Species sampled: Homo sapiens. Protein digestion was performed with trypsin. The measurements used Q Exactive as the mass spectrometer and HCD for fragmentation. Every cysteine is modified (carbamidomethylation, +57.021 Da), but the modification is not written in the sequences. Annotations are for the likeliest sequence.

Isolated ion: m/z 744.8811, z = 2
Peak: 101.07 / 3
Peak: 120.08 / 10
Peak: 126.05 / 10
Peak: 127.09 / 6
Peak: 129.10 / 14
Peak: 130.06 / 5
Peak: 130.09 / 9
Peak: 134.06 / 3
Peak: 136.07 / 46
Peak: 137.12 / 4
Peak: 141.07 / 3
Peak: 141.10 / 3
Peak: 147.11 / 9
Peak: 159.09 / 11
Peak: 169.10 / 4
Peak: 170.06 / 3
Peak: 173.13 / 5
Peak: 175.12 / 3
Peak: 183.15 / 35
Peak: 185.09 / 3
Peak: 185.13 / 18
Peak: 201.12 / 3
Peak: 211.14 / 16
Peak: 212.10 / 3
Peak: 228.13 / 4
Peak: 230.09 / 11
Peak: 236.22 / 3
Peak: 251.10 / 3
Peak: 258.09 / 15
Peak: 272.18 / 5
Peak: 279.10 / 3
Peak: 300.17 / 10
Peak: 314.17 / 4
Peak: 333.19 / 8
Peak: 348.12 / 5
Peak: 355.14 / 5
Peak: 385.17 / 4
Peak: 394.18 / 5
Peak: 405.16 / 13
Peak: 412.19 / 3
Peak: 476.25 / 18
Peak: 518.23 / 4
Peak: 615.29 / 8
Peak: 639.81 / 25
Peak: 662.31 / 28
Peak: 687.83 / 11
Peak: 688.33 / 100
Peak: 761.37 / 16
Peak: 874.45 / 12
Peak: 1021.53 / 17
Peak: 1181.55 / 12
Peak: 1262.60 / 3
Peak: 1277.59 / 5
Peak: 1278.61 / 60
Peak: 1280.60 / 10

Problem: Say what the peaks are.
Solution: 185.13 y1 +R[+10.0083] | 476.25 y4 +GAY | 662.31 y6 +GE | 761.37 y7 +V | 874.45 y8 +L | 1021.53 y9 +F | 1181.55 y10 +C | 1278.61 y11 +P | 639.81 y11++ | 688.33 y12++ +P | 211.14 b2 +IP | 615.29 b5 +PCF | 183.15 a2 | 230.09 int(PC-CO) | 258.09 int(PC) | 355.14 int(PPC) | 405.16 int(PCF) | 120.08 imm(F) | 136.07 imm(Y)

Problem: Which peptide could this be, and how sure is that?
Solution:
- IPPCFLVGEGAYR[+10.0083] (confidence 99%)

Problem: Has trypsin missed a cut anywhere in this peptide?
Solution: The peptide contains none.